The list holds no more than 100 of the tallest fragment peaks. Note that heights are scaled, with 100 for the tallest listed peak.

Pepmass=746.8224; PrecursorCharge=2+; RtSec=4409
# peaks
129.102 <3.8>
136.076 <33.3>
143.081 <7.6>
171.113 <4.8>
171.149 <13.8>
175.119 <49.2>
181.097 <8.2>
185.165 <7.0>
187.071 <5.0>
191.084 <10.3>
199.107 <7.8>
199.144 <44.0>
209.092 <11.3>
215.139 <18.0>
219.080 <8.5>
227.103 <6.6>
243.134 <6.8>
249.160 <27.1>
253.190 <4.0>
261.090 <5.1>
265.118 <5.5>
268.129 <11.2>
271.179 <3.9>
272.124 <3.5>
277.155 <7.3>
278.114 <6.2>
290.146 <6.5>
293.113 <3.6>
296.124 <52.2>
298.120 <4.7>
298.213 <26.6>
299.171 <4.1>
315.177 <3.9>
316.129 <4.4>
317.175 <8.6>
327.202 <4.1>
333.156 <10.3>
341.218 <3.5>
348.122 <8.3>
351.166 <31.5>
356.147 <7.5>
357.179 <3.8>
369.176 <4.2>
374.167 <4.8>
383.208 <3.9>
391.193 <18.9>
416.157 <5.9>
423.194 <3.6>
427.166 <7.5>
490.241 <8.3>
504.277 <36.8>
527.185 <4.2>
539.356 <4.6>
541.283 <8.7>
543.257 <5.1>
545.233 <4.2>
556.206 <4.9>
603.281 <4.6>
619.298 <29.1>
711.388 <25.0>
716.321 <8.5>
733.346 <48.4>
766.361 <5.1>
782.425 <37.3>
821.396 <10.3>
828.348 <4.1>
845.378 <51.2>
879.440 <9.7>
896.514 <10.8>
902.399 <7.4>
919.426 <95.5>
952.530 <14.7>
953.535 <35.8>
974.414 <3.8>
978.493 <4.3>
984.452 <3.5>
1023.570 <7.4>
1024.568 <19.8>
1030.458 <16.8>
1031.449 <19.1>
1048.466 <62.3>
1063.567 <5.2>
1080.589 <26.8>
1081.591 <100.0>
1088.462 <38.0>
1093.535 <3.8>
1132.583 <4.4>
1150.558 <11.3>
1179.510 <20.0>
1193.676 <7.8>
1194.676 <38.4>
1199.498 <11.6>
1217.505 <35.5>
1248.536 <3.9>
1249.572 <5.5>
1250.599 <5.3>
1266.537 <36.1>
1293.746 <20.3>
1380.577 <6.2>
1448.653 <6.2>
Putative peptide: EPSMEWNDITDR
Confidence: high, 99%
Next best: n/a
PTMs: none; Chemical formula: C62H93N17O24S; Theoretical neutral mass: 1491.6300 Da; Backbone bonds with an ion: 10 of 11; From protein: 4Fe-4S ferredoxin-type domain-containing protein (g.20468, A0A1B6GXA0); Neutral mass: 1491.630 Da
Annotated peaks:
m/z 175.119: y1
m/z 199.107: a2
m/z 209.092: b2-H2O
m/z 227.103: b2
m/z 290.146: y2
m/z 296.124: b3-H2O
m/z 298.120: internal-PSM-H2O
m/z 316.129: internal-PSM
m/z 348.122: internal-SME
m/z 374.167: y3-NH3
m/z 391.193: y3
m/z 416.157: internal-WND
m/z 427.166: b4-H2O
m/z 504.277: y4
m/z 556.206: b5-H2O
m/z 619.298: y5
m/z 716.321: y6-NH3
m/z 733.346: y6
m/z 902.399: y7-NH3
m/z 919.426: y7
m/z 1030.458: y8-H2O
m/z 1031.449: y8-NH3
m/z 1048.466: y8
m/z 1179.510: y9
m/z 1248.536: y10-H2O
m/z 1266.537: y10

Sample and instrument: The study traces how sperm conjugation evolved across arthropods and uses comparative proteomics of spermatostyles (sperm conjugate structures) from true bugs to test for molecular convergence with beetles. Spermatostyles pooled from several males were prepared in two replicate samples per species, each split into four gel slices. Experimental condition: organism: Cuerna striata; material: spermatostyles (pooled from several males); extract: SDS-PAGE gel slice, in-gel tryptic digest; fraction: gel slice 4. Cleavage enzyme: trypsin. The data come from Orbitrap Fusion Lumos.